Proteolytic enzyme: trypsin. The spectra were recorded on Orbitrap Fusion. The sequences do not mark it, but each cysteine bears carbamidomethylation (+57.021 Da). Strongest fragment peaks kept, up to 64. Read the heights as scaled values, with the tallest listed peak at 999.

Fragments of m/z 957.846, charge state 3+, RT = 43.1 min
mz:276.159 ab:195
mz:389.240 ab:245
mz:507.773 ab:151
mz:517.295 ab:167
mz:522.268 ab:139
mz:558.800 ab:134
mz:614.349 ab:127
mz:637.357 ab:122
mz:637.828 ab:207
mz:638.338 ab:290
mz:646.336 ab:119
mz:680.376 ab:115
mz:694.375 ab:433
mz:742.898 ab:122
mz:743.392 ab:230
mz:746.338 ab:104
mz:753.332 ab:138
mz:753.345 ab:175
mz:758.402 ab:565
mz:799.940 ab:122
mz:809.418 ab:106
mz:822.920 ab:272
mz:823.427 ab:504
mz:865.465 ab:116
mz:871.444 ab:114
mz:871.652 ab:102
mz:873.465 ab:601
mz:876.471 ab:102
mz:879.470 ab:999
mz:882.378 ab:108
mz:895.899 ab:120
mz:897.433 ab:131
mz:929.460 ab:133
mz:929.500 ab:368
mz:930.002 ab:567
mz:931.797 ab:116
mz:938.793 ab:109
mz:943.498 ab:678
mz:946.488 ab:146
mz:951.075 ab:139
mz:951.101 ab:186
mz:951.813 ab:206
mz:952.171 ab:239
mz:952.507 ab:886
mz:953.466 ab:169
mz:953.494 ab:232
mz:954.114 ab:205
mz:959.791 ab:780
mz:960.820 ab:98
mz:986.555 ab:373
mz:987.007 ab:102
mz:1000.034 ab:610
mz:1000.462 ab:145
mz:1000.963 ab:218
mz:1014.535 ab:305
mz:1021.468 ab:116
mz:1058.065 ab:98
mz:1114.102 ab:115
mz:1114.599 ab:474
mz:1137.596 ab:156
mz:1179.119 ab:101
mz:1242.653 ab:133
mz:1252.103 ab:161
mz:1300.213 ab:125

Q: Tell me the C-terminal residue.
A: K, lysine.

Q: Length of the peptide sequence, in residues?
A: The peptide has 24 residues.

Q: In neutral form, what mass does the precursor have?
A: The neutral mass is 2870.516 Da, from (m/z − 1.00728) × 3.

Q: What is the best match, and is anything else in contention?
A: KIKDDSLVDPYIQELQLNLEQIEK
Match confidence: 99%

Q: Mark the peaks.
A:
276.159	y_2
389.240	y_3
507.773	b_9^2
517.295	y_4
614.349	y_10^2
637.828	b_11^2
646.336	y_5
694.375	b_12^2
742.898	y_12^2
758.402	b_13^2
822.920	b_14^2
823.427	b_14^2 isotope
873.465	y_7
879.470	b_15^2
929.500	y_15^2
930.002	y_15^2 isotope
943.498	b_16^2
952.171	p-NH3^3
986.555	y_8
987.007	y_16^2
1000.034	b_17^2
1014.535	b_9
1114.599	y_9

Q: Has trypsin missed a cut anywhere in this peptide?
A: Cleavage did not occur after K1 and K3; the total is 2.

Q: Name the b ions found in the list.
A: b9, b11, b12, b13, b14, b15, b16 and b17.